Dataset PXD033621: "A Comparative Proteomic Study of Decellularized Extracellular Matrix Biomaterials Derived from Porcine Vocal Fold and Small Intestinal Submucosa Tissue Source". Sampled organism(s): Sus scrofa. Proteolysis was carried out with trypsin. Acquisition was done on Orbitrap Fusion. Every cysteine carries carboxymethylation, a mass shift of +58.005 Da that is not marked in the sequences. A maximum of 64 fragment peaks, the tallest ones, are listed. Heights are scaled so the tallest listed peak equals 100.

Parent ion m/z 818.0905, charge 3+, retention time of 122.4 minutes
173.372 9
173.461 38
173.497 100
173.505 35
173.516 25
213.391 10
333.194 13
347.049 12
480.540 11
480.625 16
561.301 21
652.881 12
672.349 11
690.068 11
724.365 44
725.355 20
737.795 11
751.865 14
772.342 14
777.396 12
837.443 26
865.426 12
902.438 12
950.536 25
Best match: ADKDQATDGLSSSLLILYLDSAR, 60%
Measured neutral mass: 2451.250 Da
Annotated peaks: 333.194 [y3]; 561.301 [y5]; 724.365 [y6]; 751.865 [b15(2+)]; 837.443 [y7]; 950.536 [y8]